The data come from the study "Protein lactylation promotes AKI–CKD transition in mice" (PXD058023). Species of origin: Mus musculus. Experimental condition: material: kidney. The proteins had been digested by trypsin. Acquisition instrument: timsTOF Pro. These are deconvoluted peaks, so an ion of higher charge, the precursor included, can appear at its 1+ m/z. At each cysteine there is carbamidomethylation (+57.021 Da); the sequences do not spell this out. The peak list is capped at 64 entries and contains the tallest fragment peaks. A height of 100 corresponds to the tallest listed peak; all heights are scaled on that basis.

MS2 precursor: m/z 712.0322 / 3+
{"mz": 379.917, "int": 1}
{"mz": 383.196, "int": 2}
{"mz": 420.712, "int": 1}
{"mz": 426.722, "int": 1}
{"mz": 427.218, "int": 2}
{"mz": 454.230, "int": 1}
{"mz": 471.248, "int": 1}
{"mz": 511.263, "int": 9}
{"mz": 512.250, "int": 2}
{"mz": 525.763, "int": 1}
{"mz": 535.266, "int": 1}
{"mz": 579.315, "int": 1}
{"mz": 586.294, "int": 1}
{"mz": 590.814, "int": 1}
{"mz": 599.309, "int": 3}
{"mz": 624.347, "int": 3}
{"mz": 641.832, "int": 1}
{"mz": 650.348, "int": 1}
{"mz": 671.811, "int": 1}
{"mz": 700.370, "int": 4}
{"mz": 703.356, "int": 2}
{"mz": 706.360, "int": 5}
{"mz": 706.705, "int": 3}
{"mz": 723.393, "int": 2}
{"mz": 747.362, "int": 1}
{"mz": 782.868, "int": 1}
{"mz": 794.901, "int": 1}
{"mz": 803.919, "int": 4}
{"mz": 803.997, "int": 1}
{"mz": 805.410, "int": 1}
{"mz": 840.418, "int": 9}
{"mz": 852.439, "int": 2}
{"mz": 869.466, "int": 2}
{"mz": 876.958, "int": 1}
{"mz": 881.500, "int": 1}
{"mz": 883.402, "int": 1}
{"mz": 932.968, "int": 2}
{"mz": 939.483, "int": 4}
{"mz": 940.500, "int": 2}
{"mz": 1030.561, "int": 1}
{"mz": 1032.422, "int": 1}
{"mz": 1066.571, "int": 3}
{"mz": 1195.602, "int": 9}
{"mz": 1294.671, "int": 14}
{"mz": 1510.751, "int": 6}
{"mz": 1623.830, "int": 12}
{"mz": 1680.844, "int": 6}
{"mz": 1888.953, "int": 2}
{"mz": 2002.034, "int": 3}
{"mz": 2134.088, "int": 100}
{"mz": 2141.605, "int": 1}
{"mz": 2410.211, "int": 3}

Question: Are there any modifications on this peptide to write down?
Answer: Yes. Reportable: hydroxyisobutyrylation on K9.

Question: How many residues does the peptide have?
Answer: Residues: 19.

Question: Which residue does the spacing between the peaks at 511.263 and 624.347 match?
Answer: Spacing 113.084 -> leucine or isoleucine (L/I), residue mass 113.084.

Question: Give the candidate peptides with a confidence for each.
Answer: NRPGNALEK[hydroxyisobutyryl]EVESIGAHLN
ID confidence: 0.90

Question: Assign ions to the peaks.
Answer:
y3 383.196
y8 2+ 420.712
b8 2+ 426.722
y5 511.263
y10-H2O 2+ 525.763
y6 624.347
y11 2+ 641.832
b12-H2O 2+ 703.356
y12 2+ 706.360
b7 723.393
b13-NH3 2+ 747.362
b14-NH3 2+ 803.919
y8 840.418
b8 852.439
y9 939.483
b9 1066.571
b10 1195.602
b11 1294.671
b13 1510.751
b14 1623.830
b15 1680.844
b17 1888.953
b18 2002.034
prec 2134.088

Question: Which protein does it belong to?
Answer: Cytochrome b-c1 complex subunit 1, mitochondrial (Uqcrc1, Q9CZ13), residues 103 to 121.

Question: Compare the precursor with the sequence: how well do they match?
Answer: The mass error is -3.1 ppm, as the calculated m/z is 712.0344.

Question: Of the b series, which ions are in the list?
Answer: b7, b8, b9, b10, b11, b13, b14, b15, b17 and b18.